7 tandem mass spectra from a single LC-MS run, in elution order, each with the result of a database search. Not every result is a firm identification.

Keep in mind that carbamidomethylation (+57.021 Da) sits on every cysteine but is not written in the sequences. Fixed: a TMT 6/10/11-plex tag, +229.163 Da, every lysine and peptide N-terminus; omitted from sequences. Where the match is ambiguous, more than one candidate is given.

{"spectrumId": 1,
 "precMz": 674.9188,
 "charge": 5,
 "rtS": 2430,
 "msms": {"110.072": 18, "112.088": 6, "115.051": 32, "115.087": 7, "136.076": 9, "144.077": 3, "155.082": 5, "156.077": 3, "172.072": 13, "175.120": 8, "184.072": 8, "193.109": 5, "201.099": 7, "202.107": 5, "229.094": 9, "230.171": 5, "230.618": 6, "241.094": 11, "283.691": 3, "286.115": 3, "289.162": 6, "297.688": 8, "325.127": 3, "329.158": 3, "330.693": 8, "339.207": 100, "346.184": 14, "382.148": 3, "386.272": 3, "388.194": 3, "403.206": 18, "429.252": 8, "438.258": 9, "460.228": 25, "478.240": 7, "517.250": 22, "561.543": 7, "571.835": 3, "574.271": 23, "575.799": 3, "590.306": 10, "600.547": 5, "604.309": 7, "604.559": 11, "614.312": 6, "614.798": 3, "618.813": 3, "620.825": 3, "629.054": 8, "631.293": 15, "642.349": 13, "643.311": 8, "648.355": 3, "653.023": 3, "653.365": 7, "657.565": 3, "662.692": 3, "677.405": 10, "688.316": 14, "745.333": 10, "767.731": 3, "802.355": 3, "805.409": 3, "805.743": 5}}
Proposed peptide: RAHT[Phospho]PTPGIYMGRPTHSGGGGGGGGGGGGGGGGGGR
How sure: probable, 85%
Other candidates: something unlisted (outside chance, 15%)
Identified fragments: 339.207 [b4-98^2]; 115.051 [internal GG]; 460.228 [y6]; 574.271 [y8]; 517.250 [y7]; 403.206 [y5]; 110.072 [imm H]; 631.293 [y9]; 688.316 [y10]; 346.184 [y4]; 172.072 [internal GGG]; 677.405 [b4-98]; 745.333 [y11]; 136.076 [imm Y]; 229.094 [internal GGGG]; 438.258 [b6-98^2]; 175.120 [y1]; 297.688 [b3^2]; 478.240 [b6-18^2]; 653.365 [b10-98^2]; 112.088 [imm R-17]; 230.618 [y6^2]; 289.162 [y3]; 155.082 [internal PG]; 230.171 [tag ion]; 202.107 [y5^2]; 388.194 [b4^2]; 571.835 [b9-98^2]; 802.355 [y12]; 329.158 [y4-17]; 620.825 [b9^2]; 386.272 [b1]

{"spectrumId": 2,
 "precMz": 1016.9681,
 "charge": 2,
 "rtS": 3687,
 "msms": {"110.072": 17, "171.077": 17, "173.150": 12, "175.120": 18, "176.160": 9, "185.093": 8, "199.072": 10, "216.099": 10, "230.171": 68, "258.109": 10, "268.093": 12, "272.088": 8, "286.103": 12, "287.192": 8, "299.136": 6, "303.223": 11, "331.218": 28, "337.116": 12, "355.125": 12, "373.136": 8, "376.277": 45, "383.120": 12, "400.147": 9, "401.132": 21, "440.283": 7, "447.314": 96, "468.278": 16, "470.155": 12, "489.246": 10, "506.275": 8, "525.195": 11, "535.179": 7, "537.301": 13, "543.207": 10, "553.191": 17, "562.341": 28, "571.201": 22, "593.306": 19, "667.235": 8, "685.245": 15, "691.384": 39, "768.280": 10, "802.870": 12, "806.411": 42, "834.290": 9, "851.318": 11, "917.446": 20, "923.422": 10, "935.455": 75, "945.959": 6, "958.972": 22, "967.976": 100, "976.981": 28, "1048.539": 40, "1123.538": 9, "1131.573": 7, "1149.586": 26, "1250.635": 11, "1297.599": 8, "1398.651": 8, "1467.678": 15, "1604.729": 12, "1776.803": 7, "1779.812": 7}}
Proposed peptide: THS[Phospho]TSSSIGSGESPFSR
How sure: secure, 98%
Identified fragments: 967.976 [precursor-98^2]; 230.171 [tag ion]; 331.218 [b1]; 593.306 [y5]; 175.120 [y1]; 110.072 [imm H]; 468.278 [b2]; 1467.678 [y15-98]; 537.301 [b3-98]; 1604.729 [y16-98]; 802.870 [y16-98^2]; 303.223 [a1]; 489.246 [y4-17]; 923.422 [y9]; 1123.538 [y11]; 506.275 [y4]; 1297.599 [y13]; 1398.651 [y14]; 440.283 [a2]

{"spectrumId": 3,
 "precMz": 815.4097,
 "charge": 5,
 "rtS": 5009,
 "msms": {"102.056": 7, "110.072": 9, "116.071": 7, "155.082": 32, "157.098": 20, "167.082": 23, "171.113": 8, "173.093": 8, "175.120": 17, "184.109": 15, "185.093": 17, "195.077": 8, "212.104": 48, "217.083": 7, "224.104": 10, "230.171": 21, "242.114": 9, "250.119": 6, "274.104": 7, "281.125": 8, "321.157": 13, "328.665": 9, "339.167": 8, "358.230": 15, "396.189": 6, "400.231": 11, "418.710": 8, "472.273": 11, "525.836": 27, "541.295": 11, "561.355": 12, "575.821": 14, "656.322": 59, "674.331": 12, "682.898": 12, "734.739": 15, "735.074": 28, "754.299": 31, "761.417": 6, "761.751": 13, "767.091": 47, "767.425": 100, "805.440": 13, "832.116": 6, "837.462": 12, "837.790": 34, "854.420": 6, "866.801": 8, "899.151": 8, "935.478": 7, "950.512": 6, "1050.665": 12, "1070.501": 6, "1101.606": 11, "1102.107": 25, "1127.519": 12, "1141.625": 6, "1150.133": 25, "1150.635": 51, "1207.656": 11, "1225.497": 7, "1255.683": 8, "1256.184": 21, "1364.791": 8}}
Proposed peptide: QNS[Phospho]DPTSEGPGPSPNPPSWVRPDNEAPPKVPQR
How sure: probable, 90%
Identified fragments: 767.425 [y18^3 isotope]; 656.322 [b4-98]; 1150.635 [y18^2 isotope]; 212.104 [internal GPG]; 767.091 [y18^3]; 837.790 [y20^3 isotope]; 754.299 [b4]; 735.074 [y17^3 isotope]; 525.836 [y7^2]; 1150.133 [y18^2]; 1102.107 [y17^2 isotope]; 1256.184 [y20^2 isotope]; 230.171 [tag ion]; 175.120 [y1]; 358.230 [b1]; 734.739 [y17^3]; 561.355 [y8^2]; 1050.665 [y7]; 1127.519 [b9-98]; 837.462 [y20^3]; 682.898 [y10^2]; 1101.606 [y17^2]; 472.273 [b2]; 400.231 [y3]; 541.295 [b3-98]; 224.104 [internal GPS-18]; 242.114 [internal GPS]; 339.167 [internal PGPS]; 1255.683 [y20^2]; 1364.791 [y10]; 102.056 [imm E]; 1225.497 [b9]; 274.104 [internal SEG]; 1141.625 [y18-17^2]; 854.420 [b6-98]; 1070.501 [b8-98]; 396.189 [internal PSPN]

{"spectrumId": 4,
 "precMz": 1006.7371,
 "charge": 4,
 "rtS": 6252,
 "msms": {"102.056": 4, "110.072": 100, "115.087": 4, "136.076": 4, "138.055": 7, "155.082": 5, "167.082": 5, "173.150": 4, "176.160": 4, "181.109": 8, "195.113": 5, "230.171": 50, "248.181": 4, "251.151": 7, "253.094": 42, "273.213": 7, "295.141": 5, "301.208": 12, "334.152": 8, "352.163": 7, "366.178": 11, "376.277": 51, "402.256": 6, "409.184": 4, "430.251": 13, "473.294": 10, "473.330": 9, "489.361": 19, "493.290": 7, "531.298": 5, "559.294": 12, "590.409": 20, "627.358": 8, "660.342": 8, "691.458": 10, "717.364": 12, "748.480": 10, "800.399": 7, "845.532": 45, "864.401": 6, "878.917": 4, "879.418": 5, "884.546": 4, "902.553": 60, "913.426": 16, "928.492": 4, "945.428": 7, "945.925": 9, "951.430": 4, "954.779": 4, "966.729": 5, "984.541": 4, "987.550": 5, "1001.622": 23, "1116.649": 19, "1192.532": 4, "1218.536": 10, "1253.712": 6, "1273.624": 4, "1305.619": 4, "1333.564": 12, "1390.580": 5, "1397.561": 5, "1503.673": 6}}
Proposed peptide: AEETGM[Oxidation]SSEDDGLPRS[Phospho]PPEM[Oxidation]SLLHDVGPGTTIK
How sure: probable, 90%
Other candidates: AEETGM[Oxidation]SSEDDGLPRSPPEM[Oxidation]S[Phospho]LLHDVGPGTTIK (outside chance, 5%)
Too few site-determining ions to place the modification firmly.
Identified fragments under the best match: 110.072 [imm H]; 902.553 [y7]; 376.277 [y1]; 230.171 [tag ion]; 845.532 [y6]; 253.094 [internal HD]; 1001.622 [y8]; 590.409 [y3]; 1116.649 [y9]; 489.361 [y2]; 430.251 [b2]; 1333.564 [b11-64]; 301.208 [b1]; 717.364 [b5]; 559.294 [b3]; 366.178 [internal LHD]; 748.480 [y5]; 691.458 [y4]; 1218.536 [b10-64]; 945.925 [b16-98^2 isotope]; 660.342 [b4]; 627.358 [y10^2]; 273.213 [a1]; 945.428 [b16-98^2]; 251.151 [internal LH]; 352.163 [internal HDV]; 800.399 [b6-64]; 864.401 [b6]; 1253.712 [y10]; 1503.673 [b13-64]; 402.256 [a2]; 155.082 [internal GP]; 1397.561 [b11]; 1390.580 [b12-64]; 195.113 [internal PP]; 531.298 [a3]; 951.430 [b7]; 409.184 [internal HDVG]; 884.546 [y7-18]; 102.056 [imm E]

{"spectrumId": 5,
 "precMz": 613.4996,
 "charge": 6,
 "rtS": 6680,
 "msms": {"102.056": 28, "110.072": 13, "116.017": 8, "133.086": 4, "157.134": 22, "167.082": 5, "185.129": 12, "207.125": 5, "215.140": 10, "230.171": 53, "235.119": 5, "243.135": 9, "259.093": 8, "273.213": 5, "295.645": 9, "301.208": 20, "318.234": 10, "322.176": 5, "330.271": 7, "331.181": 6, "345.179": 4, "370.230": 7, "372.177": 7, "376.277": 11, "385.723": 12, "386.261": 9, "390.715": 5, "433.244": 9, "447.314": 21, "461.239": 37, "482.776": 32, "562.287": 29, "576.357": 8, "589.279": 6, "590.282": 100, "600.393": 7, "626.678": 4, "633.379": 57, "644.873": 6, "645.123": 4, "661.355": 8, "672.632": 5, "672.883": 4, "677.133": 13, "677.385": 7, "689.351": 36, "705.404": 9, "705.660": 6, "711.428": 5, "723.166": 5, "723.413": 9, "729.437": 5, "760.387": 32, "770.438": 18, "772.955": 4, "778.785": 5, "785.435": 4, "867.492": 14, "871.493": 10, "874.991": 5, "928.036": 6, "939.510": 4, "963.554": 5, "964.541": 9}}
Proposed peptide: ACEVALEEIKVETEKQS[Phospho]PPHGEAK
How sure: probable, 90%
Other candidates: ACEVALEEIKVET[Phospho]EKQSPPHGEAK (outside chance, 10%)
Too few site-determining ions to place the modification firmly.
Identified fragments under the best match: 590.282 [b3]; 633.379 [y4]; 230.171 [tag ion]; 461.239 [b2]; 689.351 [b4]; 760.387 [b5]; 482.776 [y7^2]; 562.287 [a3]; 102.056 [imm E]; 157.134 [internal AL-28]; 447.314 [y2]; 301.208 [b1]; 770.438 [y5]; 867.492 [y6]; 110.072 [imm H]; 385.723 [y5^2]; 185.129 [internal AL]; 376.277 [y1]; 215.140 [internal LE-28]; 243.135 [internal LE]; 433.244 [a2]; 964.541 [y7]; 661.355 [a4]; 259.093 [internal EE]; 576.357 [y3]; 600.393 [internal EIK]; 372.177 [internal LEE]; 235.119 [internal PH]; 729.437 [internal EEIK]; 273.213 [a1]; 207.125 [internal PH-28]; 874.991 [y12-98^2]; 939.510 [y13-98^2]

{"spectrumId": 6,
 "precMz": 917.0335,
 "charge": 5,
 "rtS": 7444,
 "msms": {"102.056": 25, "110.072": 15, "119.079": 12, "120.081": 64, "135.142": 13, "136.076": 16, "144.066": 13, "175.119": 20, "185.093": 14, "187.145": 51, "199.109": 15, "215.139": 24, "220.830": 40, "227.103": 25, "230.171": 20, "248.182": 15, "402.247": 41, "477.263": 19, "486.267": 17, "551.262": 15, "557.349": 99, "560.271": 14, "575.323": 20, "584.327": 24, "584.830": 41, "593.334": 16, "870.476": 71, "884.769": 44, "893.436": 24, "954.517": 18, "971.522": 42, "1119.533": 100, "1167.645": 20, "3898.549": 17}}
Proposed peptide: VVEPSETLTIVSETPTEVHPEPS[Phospho]PSTM[Oxidation]DFPESSTTDVQR
How sure: outside chance, 25%
Other candidates: VVEPSETLTIVSET[Phospho]PTEVHPEPSPSTM[Oxidation]DFPESSTTDVQR (outside chance, 10%); VVEPSETLTIVSETPTEVHPEPSPS[Phospho]TM[Oxidation]DFPESSTTDVQR (outside chance, 5%); VVEPSETLTIVSETPTEVHPEPSPST[Phospho]M[Oxidation]DFPESSTTDVQR (outside chance, 5%); something unlisted (uncertain, 55%)
Too few site-determining ions to place the modification firmly.
Identified fragments under the best match: 1119.533 [y10]; 557.349 [b3]; 870.476 [b6]; 120.081 [imm F]; 187.145 [internal TL-28]; 971.522 [b7]; 402.247 [y3]; 102.056 [imm E]; 227.103 [internal EP]; 893.436 [y8]; 215.139 [internal TL]; 1167.645 [b9-18]; 175.119 [y1]; 230.171 [tag ion]; 199.109 [internal TP]; 551.262 [y10-18^2]; 110.072 [imm H]; 560.271 [y10^2]; 185.093 [internal PS]

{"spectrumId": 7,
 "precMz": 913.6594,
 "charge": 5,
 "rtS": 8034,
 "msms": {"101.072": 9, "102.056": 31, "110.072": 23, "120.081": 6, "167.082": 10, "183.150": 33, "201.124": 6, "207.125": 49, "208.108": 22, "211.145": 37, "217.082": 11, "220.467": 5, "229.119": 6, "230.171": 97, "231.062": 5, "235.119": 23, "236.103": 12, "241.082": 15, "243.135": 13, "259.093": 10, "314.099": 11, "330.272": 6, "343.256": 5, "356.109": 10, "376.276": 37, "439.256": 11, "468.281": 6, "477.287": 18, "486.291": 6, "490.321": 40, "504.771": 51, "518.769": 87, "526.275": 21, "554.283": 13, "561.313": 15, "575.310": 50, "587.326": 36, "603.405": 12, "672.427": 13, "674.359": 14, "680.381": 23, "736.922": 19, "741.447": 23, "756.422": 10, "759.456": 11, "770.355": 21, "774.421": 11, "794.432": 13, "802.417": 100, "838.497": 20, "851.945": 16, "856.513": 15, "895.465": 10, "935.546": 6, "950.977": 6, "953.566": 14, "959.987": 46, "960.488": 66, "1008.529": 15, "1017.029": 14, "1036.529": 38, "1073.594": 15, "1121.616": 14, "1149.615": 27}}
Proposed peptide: IEDSQPHIPLIDDTDLEEDAALKQNSS[Phospho]PPSS[Phospho]LNK
How sure: favoured, 70%
Other candidates: IEDSQPHIPLIDDTDLEEDAALKQNS[Phospho]SPPSS[Phospho]LNK (outside chance, 15%); IEDSQPHIPLIDDTDLEEDAALKQNSS[Phospho]PPS[Phospho]SLNK (outside chance, 10%)
Too few site-determining ions to place the modification firmly.
Identified fragments under the best match: 802.417 [b5]; 230.171 [tag ion]; 518.769 [b7^2]; 960.488 [b15^2 isotope]; 575.310 [b8^2]; 207.125 [internal PH-28]; 959.987 [b15^2]; 490.321 [y2]; 1036.529 [b7]; 211.145 [internal IP]; 376.276 [y1]; 587.326 [b3]; 183.150 [internal IP-28]; 102.056 [imm E]; 1149.615 [b8]; 680.381 [b10^2]; 110.072 [imm H]; 235.119 [internal PH]; 526.275 [y7^2]; 736.922 [b11^2]; 477.287 [y7-98^2]; 851.945 [b13^2]; 856.513 [y6-98]; 1008.529 [a7]; 241.082 [internal EE-18]; 674.359 [b4]; 1121.616 [a8]; 953.566 [y7-98]; 672.427 [y4-98]; 243.135 [internal LE]; 794.432 [b12^2]; 554.283 [internal PLIDD]; 603.405 [y3]; 439.256 [internal PLID]; 759.456 [y5-98]; 774.421 [a5]; 217.082 [internal DT]; 259.093 [internal EE]; 101.072 [imm Q]; 201.124 [internal ID-28]; 229.119 [internal ID]; 950.977 [b15-18^2]; 231.062 [internal DD]; 343.256 [b1]

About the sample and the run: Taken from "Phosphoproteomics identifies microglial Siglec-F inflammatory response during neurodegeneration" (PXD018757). The sample comes from Mus musculus. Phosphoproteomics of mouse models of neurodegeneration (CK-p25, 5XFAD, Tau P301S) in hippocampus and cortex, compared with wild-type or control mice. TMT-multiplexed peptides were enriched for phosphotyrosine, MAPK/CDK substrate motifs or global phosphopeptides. The proteins underwent trypsin digestion. For these spectra the fragmentation method was HCD.